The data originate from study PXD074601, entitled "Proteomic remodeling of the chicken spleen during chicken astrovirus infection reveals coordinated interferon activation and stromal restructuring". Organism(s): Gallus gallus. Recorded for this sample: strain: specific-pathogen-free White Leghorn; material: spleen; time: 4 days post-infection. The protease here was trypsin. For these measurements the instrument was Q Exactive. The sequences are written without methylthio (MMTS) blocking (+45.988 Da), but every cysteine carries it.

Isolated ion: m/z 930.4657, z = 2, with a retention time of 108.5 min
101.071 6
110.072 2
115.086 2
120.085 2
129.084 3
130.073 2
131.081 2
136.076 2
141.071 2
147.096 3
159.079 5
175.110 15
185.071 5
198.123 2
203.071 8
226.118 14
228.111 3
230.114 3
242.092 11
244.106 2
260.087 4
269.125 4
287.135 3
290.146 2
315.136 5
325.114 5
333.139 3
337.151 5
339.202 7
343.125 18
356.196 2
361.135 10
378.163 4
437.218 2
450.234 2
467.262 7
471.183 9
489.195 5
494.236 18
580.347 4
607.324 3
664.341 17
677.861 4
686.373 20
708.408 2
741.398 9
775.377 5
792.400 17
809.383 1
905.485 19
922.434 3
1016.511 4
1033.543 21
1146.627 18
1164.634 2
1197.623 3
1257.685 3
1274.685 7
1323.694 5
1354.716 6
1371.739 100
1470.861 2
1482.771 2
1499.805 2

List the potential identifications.
DSGTQPQLQIQGIGFDR
P(correct): 99%

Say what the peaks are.
101.07 is imm(Q) | 198.12 is internal-QP-CO | 226.12 is internal-QP | 230.11 is internal-TQ | 260.09 is b3 | 269.13 is internal-GTQ-H2O | 287.14 is internal-GTQ | 290.15 is y2 | 333.14 is a4 | 339.20 is internal-PQL | 343.13 is b4-H2O | 356.20 is internal-QGIG | 361.14 is b4 | 437.22 is y3 | 467.26 is internal-QPQL | 471.18 is b5-H2O | 489.20 is b5 | 494.24 is y4 | 580.35 is internal-PQLQI | 607.32 is y5 | 664.34 is y6 | 677.86 is y12-NH3++ | 686.37 is y12++ | 708.41 is internal-PQLQIQ | 741.40 is y13-H2O++ | 775.38 is y7-NH3 | 792.40 is y7 | 809.38 is b8-H2O | 905.49 is y8 | 1016.51 is y9-NH3 | 1033.54 is y9 | 1146.63 is y10 | 1274.69 is y11 | 1354.72 is y12-NH3 | 1371.74 is y12 | 1482.77 is y13-NH3 | 1499.81 is y13

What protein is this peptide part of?
Hypoxia up-regulated protein 1 (HYOU1, Q5ZLK7), residues 247 to 263; it is shared, with other genes numbering 1.